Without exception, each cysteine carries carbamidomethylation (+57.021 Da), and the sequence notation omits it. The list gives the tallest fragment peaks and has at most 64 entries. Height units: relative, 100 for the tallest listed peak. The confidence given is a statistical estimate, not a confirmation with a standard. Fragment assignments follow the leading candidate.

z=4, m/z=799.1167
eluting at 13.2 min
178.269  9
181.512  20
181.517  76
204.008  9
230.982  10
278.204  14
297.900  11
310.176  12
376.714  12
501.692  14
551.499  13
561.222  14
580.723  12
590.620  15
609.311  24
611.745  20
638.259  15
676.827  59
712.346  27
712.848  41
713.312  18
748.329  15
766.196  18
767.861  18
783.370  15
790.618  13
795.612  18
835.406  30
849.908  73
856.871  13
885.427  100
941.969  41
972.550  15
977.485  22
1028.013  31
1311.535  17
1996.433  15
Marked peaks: 609.311 is y(5), 676.827 is y(11)++, 712.346 is y(12)++, 849.908 is y(14)++, 885.427 is y(15)++, 590.620 is y(15)+++, 941.969 is y(16)++, 977.485 is y(17)++, 1028.013 is y(18)++, 1311.535 is b(12), 748.329 is b(14)++, 767.861 is y(13)-NH3++, 561.222 is b(10)-H2O++, 611.745 is b(11)-H2O++, 712.848 is y(12)++ iso1
Best match: DRANGEM(ox)M(ox)TTTALAFQAPDEHHKPEHAR (0.90)
Molecular formula: C132H205N43O46S2; Calculated monoisotopic mass: 3192.4465 Da; Mass error: -2.8 ppm; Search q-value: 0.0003; From protein: Uncharacterized protein (CHLRE_10g424250v5, A8ICC1); Stretches of unproven order: D1-T10, F15-Q16, P18-K23, P24-R28

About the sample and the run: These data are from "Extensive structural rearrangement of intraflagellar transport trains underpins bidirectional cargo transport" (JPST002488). The sample material stems from Chlamydomonas reinhardtii. The sample: strain: CC-4422 (dhc1b-3, mt+); genotype: dhc1b-3 temperature-sensitive dynein-2 heavy chain mutant; material: cilia; treatment: 34 °C for 10 hours, in situ DSSO cross-linking; medium: Tris-acetate-phosphate (TAP); extract: DSSO cross-linked peptides, size exclusion chromatography fraction; fraction: SEC B2. The enzyme used for digestion was trypsin. Instrument used: Orbitrap Eclipse.